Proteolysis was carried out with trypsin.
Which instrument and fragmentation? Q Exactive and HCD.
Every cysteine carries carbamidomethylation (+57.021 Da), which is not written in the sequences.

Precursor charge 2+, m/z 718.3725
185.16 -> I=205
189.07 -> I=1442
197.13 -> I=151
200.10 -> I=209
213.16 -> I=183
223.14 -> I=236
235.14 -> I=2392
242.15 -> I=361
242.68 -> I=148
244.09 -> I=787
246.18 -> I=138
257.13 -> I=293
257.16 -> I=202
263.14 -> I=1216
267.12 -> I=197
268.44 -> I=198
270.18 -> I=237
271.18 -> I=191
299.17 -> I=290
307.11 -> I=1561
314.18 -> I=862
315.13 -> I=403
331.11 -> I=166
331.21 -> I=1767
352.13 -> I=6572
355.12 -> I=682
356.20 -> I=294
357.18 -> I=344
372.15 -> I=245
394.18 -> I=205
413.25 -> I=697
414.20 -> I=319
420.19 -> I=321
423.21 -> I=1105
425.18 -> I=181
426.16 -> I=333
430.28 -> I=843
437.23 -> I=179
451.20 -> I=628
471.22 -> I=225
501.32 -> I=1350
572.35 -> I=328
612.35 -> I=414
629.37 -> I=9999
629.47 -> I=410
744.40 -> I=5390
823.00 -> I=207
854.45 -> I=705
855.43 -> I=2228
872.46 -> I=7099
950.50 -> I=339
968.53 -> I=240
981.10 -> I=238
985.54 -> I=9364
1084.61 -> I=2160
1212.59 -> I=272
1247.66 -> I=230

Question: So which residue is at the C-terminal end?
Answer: It is arginine (R).

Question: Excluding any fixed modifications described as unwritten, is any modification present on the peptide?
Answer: No, none.

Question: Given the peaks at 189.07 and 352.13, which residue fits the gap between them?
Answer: The residue mass of tyrosine (Y) is 163.06, which matches the gap of 163.06.

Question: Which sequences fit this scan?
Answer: GMYVLQDGAAVGVR
Conf.: high

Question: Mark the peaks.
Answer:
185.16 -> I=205 [VL-CO internal]
189.07 -> I=1442 [b2]
197.13 -> I=151 [unassigned]
200.10 -> I=209 [GAA internal]
213.16 -> I=183 [VL internal]
223.14 -> I=236 [unassigned]
235.14 -> I=2392 [YV-CO internal]
242.15 -> I=361 [LQ internal]
242.68 -> I=148 [unassigned]
244.09 -> I=787 [QD internal]
246.18 -> I=138 [unassigned]
257.13 -> I=293 [unassigned]
257.16 -> I=202 [y2-NH3]
263.14 -> I=1216 [YV internal]
267.12 -> I=197 [unassigned]
268.44 -> I=198 [unassigned]
270.18 -> I=237 [unassigned]
271.18 -> I=191 [unassigned]
299.17 -> I=290 [GAAV internal]
307.11 -> I=1561 [unassigned]
314.18 -> I=862 [y3-NH3]
315.13 -> I=403 [DGAA internal]
331.11 -> I=166 [unassigned]
331.21 -> I=1767 [y3]
352.13 -> I=6572 [b3]
355.12 -> I=682 [unassigned]
356.20 -> I=294 [unassigned]
357.18 -> I=344 [LQD internal]
372.15 -> I=245 [QDGA internal]
394.18 -> I=205 [MYV internal]
413.25 -> I=697 [y4-NH3]
414.20 -> I=319 [LQDG internal]
420.19 -> I=321 [unassigned]
423.21 -> I=1105 [a4]
425.18 -> I=181 [unassigned]
426.16 -> I=333 [unassigned]
430.28 -> I=843 [y4]
437.23 -> I=179 [unassigned]
451.20 -> I=628 [b4]
471.22 -> I=225 [unassigned]
501.32 -> I=1350 [y5]
572.35 -> I=328 [y6]
612.35 -> I=414 [y7-NH3]
629.37 -> I=9999 [y7]
629.47 -> I=410 [unassigned]
744.40 -> I=5390 [y8]
823.00 -> I=207 [unassigned]
854.45 -> I=705 [y9-H2O]
855.43 -> I=2228 [y9-NH3]
872.46 -> I=7099 [y9]
950.50 -> I=339 [unassigned]
968.53 -> I=240 [unassigned]
981.10 -> I=238 [unassigned]
985.54 -> I=9364 [y10]
1084.61 -> I=2160 [y11]
1212.59 -> I=272 [unassigned]
1247.66 -> I=230 [y12]

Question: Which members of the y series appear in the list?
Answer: y3, y4, y5, y6, y7, y8, y9, y10, y11 and y12.

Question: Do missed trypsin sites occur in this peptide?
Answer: No site was missed.